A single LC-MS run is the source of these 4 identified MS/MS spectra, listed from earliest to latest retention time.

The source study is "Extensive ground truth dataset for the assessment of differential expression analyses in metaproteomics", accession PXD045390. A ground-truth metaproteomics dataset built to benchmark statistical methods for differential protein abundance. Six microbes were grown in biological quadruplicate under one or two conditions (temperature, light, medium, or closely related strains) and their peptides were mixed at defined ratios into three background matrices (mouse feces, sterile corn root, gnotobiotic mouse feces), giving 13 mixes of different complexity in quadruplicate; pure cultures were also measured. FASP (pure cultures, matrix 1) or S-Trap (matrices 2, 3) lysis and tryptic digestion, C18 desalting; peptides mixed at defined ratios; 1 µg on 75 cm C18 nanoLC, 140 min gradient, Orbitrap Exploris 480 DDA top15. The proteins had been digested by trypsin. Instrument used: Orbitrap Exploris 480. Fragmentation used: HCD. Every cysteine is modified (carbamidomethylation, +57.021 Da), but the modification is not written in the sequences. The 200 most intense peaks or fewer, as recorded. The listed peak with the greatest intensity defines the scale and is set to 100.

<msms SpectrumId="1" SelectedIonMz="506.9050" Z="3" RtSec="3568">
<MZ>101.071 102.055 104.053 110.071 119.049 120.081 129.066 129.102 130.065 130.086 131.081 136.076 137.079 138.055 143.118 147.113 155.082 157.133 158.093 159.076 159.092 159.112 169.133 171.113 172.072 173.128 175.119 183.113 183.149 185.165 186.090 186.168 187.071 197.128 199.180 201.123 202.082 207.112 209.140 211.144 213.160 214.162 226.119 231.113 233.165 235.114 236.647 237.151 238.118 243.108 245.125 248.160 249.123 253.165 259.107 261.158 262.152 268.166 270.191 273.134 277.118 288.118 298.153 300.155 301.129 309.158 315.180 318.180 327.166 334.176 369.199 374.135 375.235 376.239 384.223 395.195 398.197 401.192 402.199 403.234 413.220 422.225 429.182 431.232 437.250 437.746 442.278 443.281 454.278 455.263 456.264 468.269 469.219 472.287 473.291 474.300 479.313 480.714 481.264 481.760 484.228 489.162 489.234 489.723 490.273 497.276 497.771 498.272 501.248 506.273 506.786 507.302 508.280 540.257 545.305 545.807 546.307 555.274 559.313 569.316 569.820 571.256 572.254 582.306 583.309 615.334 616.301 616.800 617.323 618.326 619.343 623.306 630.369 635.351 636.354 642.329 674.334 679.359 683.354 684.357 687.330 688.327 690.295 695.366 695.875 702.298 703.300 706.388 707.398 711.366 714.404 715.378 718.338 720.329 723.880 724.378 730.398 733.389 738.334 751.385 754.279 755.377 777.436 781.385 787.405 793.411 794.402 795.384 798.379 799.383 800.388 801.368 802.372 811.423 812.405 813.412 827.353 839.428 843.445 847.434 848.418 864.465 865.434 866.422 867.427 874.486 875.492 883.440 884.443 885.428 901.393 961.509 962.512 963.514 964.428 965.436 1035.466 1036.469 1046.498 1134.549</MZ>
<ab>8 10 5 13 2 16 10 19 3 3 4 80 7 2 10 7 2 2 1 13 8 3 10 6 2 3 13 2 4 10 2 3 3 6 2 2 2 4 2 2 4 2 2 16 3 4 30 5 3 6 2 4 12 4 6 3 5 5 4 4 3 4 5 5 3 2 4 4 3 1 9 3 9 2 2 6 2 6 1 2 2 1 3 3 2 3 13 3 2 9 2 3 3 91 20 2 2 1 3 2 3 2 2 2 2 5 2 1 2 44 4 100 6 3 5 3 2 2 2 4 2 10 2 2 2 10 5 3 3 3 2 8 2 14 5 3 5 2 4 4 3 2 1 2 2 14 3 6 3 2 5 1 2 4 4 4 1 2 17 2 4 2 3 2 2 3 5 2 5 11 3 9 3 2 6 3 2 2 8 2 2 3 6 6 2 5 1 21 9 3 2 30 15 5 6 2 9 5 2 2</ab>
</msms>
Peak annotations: 175.12 -> y1 | 369.20 -> y3 | 484.23 -> y4 | 571.26 -> y5 | 702.30 -> y6 | 801.37 -> y7 | 401.19 -> y7++ | 964.43 -> y8 | 1134.55 -> y10 | 616.30 -> y11++ | 159.08 -> b2 | 288.12 -> b3 | 555.27 -> b6 | 718.34 -> b7 | 1035.47 -> b10 | 158.09 -> y1-NH3 | 131.08 -> a2 | 268.17 -> int PVA | 334.18 -> int VAY | 431.23 -> int PVAY | 102.06 -> immonium E | 104.05 -> immonium M | 110.07 -> immonium H | 136.08 -> immonium Y | 137.08 -> immonium Y 13C | 616.80 -> y11++ 13C | 703.30 -> y6 13C | 802.37 -> y7 13C | 965.44 -> y8 13C | 1036.47 -> b10 13C
Best match: TGEPVAYVMSDGHR [near certain, 99%]
Share of listed intensity explained: 20% | Bond coverage: 10 of 13 | Order not fixed by the main ion series: T1-G2, V5-A6, G12-H13
Apparently also in the isolation window: AGNWKPGTAYPLSR (3+, m/z 506.60): 129.07 -> b2 | 243.11 -> b3 | 262.15 -> y2 | 375.24 -> y3 | 472.29 -> y4 | 635.35 -> y5 | 706.39 -> y6 | 812.41 -> b8 | 883.44 -> b9 | 961.51 -> y9 | 1046.50 -> b10

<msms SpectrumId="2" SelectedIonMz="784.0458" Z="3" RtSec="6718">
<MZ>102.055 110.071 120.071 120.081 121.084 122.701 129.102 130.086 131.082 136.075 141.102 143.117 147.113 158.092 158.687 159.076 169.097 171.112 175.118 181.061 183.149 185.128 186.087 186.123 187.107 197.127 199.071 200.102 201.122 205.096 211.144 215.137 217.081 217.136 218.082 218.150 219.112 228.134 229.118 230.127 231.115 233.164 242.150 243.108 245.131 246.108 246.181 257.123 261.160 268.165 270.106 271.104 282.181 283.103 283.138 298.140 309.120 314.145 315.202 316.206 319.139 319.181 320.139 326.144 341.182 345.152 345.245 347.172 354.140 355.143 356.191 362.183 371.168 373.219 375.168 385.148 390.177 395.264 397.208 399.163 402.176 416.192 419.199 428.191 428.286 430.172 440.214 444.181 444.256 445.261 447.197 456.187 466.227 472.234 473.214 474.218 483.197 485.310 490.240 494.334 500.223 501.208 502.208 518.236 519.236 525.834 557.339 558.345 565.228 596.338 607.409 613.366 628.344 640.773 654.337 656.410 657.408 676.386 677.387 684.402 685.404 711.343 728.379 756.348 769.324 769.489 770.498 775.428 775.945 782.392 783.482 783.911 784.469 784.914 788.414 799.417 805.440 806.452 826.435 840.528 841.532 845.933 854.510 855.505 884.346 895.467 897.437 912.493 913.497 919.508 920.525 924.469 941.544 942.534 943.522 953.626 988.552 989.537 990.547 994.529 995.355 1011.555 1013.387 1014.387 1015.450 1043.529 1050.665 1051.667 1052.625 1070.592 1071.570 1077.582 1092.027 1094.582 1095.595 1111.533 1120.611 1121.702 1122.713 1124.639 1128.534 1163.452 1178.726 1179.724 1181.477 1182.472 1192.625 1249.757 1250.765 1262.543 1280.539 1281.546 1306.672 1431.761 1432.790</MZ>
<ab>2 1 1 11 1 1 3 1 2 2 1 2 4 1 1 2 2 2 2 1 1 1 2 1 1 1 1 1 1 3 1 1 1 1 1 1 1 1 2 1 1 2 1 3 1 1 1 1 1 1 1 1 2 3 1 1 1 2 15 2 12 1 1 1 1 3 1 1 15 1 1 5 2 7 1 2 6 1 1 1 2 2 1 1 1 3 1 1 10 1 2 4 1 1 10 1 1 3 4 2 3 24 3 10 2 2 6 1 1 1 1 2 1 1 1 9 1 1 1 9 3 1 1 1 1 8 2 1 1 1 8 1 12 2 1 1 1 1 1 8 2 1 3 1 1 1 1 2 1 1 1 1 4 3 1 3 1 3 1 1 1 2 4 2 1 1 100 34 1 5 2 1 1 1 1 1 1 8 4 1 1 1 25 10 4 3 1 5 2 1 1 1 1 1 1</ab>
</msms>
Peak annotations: 147.11 -> y1 | 218.15 -> y2 | 315.20 -> y3 | 428.29 -> y4 | 485.31 -> y5 | 613.37 -> y6 | 684.40 -> y7 | 854.51 -> y9 | 941.54 -> y10 | 1070.59 -> y11 | 159.08 -> b2 | 246.11 -> b3 | 565.23 -> b6 | 769.32 -> b8 | 884.35 -> b9 | 1013.39 -> b10 | 1181.48 -> b12 | 1280.54 -> b13 | 129.10 -> y1-H2O | 130.09 -> y1-NH3 | 201.12 -> y2-NH3 | 596.34 -> y6-NH3 | 375.17 -> b4-H2O | 1163.45 -> b12-H2O | 1262.54 -> b13-H2O | 131.08 -> a2 | 102.06 -> immonium E | 120.08 -> immonium F | 121.08 -> immonium F 13C | 316.21 -> y3 13C | 685.40 -> y7 13C | 1014.39 -> b10 13C | 1182.47 -> b12 13C | 1281.55 -> b13 13C
Best match: SASFGDGFDEPAVESAVAQGLPAK [near certain, 99%]
Share of listed intensity explained: 16% | Bond coverage: 17 of 23 | Order not fixed by the main ion series: S1-A2, F4-D6, G7-F8, P11-A12, A16-V17
Apparently also in the isolation window: FGNAGAPLALVIAPTR (2+, m/z 784.45): 175.12 -> y1 | 205.10 -> b2 | 319.14 -> b3 | 373.22 -> y3 | 390.18 -> b4 | 444.26 -> y4 | 447.20 -> b5 | 518.24 -> b6 | 557.34 -> y5 | 656.41 -> y6 | 769.49 -> y7 | 840.53 -> y8 | 912.49 -> b10 | 1050.67 -> y10 | 1121.70 -> y11 | 1178.73 -> y12 | 1249.76 -> y13

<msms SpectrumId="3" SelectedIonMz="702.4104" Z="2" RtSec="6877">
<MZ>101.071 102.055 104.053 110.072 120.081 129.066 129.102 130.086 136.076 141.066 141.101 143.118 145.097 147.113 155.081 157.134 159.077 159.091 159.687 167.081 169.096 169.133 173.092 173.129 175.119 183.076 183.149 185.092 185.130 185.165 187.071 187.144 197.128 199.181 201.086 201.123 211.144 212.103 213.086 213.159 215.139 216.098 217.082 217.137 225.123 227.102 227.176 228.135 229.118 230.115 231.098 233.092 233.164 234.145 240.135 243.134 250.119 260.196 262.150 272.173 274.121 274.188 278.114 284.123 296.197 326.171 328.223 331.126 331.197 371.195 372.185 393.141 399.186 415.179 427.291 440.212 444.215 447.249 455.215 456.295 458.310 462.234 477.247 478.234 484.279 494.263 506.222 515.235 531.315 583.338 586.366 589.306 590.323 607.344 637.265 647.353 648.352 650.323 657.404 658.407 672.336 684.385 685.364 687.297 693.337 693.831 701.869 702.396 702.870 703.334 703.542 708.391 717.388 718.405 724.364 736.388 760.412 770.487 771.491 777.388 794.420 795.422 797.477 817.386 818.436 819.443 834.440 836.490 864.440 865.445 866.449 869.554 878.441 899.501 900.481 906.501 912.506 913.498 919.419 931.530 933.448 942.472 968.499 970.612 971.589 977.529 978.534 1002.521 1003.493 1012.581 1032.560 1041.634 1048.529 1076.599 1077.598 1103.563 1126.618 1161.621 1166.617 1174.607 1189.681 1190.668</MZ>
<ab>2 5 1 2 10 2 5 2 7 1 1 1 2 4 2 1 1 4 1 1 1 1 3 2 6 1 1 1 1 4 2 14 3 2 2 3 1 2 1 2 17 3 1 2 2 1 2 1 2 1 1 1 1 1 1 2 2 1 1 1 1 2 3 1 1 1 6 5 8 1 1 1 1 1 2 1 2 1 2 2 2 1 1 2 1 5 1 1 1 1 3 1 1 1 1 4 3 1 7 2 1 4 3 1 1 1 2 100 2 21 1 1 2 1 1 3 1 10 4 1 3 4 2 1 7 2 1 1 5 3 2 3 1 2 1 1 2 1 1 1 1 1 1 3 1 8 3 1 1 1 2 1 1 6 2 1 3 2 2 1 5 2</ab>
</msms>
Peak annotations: 147.11 -> y1 | 234.15 -> y2 | 331.20 -> y3 | 494.26 -> y4 | 607.34 -> y5 | 736.39 -> y6 | 864.44 -> y7 | 977.53 -> y8 | 1076.60 -> y9 | 1189.68 -> y10 | 215.14 -> b2 | 328.22 -> b3 | 427.29 -> b4 | 797.48 -> b7 | 129.10 -> y1-H2O | 130.09 -> y1-NH3 | 590.32 -> y5-NH3 | 197.13 -> b2-H2O | 187.14 -> a2 | 371.20 -> int LQE | 484.28 -> int LQEL | 101.07 -> immonium Q | 102.06 -> immonium E | 136.08 -> immonium Y | 865.45 -> y7 13C | 866.45 -> y7 13C2 | 978.53 -> y8 13C | 1077.60 -> y9 13C
Best match: TLLVLQELYPSK [near certain, 99%]
Share of listed intensity explained: 25% | Bond coverage: 10 of 11 | Order not fixed by the main ion series: T1-L2
Apparently also in the isolation window: ADIDYGTAEAETAFGICGIK (3+, m/z 701.33): 187.07 -> b2 | 260.20 -> y2 | 415.18 -> b4 | 477.25 -> y4 | 647.35 -> y6 | 794.42 -> y7

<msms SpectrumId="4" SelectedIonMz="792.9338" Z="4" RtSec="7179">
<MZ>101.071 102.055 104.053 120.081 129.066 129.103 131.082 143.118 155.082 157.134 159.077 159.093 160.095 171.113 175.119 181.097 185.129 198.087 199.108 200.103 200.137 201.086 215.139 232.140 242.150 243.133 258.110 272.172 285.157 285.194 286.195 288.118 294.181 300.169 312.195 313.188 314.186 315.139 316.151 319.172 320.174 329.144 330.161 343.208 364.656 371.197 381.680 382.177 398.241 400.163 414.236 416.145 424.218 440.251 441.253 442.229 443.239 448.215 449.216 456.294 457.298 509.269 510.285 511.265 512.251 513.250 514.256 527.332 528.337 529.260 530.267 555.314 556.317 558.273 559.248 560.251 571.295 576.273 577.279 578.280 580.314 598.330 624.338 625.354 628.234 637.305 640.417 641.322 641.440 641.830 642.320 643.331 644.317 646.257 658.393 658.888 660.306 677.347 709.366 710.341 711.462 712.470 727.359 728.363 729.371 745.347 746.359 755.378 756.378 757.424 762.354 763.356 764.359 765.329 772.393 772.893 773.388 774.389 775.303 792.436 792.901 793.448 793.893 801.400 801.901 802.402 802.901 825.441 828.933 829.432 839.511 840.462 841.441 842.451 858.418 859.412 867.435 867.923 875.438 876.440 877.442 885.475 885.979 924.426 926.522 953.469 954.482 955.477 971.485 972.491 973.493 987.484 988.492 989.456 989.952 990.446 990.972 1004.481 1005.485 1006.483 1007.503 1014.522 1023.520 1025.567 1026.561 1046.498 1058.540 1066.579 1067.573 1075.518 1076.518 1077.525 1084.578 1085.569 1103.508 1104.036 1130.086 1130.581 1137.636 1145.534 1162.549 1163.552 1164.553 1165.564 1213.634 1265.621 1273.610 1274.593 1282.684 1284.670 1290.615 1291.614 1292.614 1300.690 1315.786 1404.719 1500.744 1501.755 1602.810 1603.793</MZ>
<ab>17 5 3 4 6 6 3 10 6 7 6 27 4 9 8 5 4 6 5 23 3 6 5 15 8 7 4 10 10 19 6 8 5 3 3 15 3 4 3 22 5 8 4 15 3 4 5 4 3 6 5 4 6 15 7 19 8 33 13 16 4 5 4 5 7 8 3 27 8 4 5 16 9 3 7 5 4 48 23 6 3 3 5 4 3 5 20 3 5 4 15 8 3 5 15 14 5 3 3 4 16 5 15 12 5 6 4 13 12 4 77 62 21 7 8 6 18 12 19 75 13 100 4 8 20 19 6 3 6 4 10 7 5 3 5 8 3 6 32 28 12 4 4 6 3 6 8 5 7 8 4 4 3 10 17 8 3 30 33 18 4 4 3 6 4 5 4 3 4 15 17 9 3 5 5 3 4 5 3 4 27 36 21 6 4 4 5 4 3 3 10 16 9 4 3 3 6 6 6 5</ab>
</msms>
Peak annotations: 175.12 -> y1 | 272.17 -> y2 | 343.21 -> y3 | 456.29 -> y4 | 527.33 -> y5 | 640.42 -> y6 | 711.46 -> y7 | 1025.57 -> y10 | 839.51 -> b8 | 926.52 -> b9 | 1137.64 -> b11 | 1300.69 -> b12 | 772.39 -> b14++ | 828.93 -> b15++ | 885.48 -> b16++ | 972.49 -> b18++ | 1130.09 -> b21++ | 312.20 -> y6-NH3++ | 1282.68 -> b12-H2O | 1014.52 -> b19-NH3++ | 1404.72 -> b27-H2O++ | 101.07 -> immonium Q | 457.30 -> y4 13C | 528.34 -> y5 13C | 712.47 -> y7 13C | 772.89 -> b14++ 13C | 829.43 -> b15++ 13C | 885.98 -> b16++ 13C | 1026.56 -> y10 13C | 1130.58 -> b21++ 13C
Best match: LKAGLIQDSPNYQDIISSTVDAQALALAPR [very likely, 90%]
Share of listed intensity explained: 12% | Bond coverage: 17 of 29 | Order not fixed by the main ion series: L1-D8, P10-N11, Q13-D14, T19-V20, A22-Q23
Apparently also in the isolation window: AGAIELSMPTLQSAELWQESGR (3+, m/z 792.06): 129.07 -> b2 | 200.10 -> b3 | 232.14 -> y2 | 313.19 -> b4 | 319.17 -> y3 | 442.23 -> b5 | 448.22 -> y4 | 555.31 -> b6 | 576.27 -> y5 | 762.35 -> y6 | 773.39 -> b8 | 875.44 -> y7 | 971.49 -> b10 | 1004.48 -> y8 | 1075.52 -> y9 | 1084.58 -> b11 | 1162.55 -> y10 | 1290.62 -> y11